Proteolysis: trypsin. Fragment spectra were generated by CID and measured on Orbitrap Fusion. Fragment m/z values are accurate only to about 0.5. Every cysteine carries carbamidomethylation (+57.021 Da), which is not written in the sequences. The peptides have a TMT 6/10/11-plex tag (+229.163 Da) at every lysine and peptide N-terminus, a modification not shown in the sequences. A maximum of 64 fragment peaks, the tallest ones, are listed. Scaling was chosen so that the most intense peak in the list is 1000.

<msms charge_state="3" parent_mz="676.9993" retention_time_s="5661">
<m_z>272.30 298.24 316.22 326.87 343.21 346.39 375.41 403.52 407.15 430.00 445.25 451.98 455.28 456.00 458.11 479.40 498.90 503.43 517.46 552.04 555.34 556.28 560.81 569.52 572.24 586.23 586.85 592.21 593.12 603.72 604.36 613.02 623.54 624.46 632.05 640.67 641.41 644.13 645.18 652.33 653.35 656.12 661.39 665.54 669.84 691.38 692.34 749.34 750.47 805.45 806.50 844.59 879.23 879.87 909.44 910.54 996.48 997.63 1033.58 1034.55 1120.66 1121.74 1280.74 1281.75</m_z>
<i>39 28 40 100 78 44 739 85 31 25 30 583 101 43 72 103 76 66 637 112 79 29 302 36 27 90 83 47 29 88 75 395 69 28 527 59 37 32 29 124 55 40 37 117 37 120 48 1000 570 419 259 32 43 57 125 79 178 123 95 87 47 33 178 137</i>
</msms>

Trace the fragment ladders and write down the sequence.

The 3+ precursor at m/z 676.9993 corresponds to a neutral mass of 2027.976 Da.

Reading from the C-terminal end, the y series starts at water plus a proton (19.018):
y2 272.30: +253.28 = possibly P + R (order not shown)
y3 343.21: +70.91 = A
y4 458.11: +114.90 = D
y5 555.34: +97.23 = P
y6 652.33: +96.99 = P
y7 749.34: +97.01 = P
y8 909.44: +160.10 = C(+57.02)
y9 996.48: +87.04 = S
How far from the last y ion to MH+? 1032.50 = an unresolved gap

The b ions, taken from the N-terminus, build up from a proton (1.007):
b2 445.25: +444.24 = possibly N + T, or Q + S, after taking off the terminal +229.16 (order not shown)
b3 592.21: +146.96 = F
b4 691.38: +99.17 = V
b5 805.45: +114.07 = N
b7 1033.58: +228.13 = possibly D + L/I, or E + V, or M + P, or N + N (order not shown)
b8 1120.66: +87.08 = S
b9 1280.74: +160.08 = C(+57.02)

Together the steps give [444.24 Da]FVN[228.13 Da]SCPPPDA[253.28 Da], with each open stretch written as its mass.

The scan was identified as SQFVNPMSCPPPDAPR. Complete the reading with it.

The gap of 444.24 is [+229.1629]-SQ, calculated 444.254.
The gap of 228.13 is PM, calculated 228.093.
The gap of 253.28 is PR, calculated 253.154.
Peptide mass: 2027.976 Da (calculated).

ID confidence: 99%
Assignments:
m/z 272.30: y2+
m/z 326.87: y6++
m/z 343.21: y3+
m/z 375.41: y7++
m/z 445.25: b2+
m/z 451.98: b6++
m/z 455.28: y8++
m/z 458.11: y4+
m/z 498.90: y9++
m/z 517.46: b7++
m/z 552.04: b8-H2O++
m/z 555.34: y5+
m/z 556.28: y5+ 13C
m/z 560.81: b8++
m/z 592.21: b3+
m/z 603.72: y11-H2O++
m/z 613.02: y11++
m/z 632.05: b9-H2O++
m/z 652.33: y6+
m/z 653.35: y6+ 13C
m/z 669.84: y12++
m/z 691.38: b4+
m/z 692.34: b4+ 13C
m/z 749.34: y7+
m/z 750.47: y7+ 13C
m/z 805.45: b5+
m/z 806.50: b5+ 13C
m/z 909.44: y8+
m/z 910.54: y8+ 13C
m/z 996.48: y9+
m/z 997.63: y9+ 13C
m/z 1033.58: b7+
m/z 1120.66: b8+
m/z 1121.74: b8+ 13C
m/z 1280.74: b9+
m/z 1281.75: b9+ 13C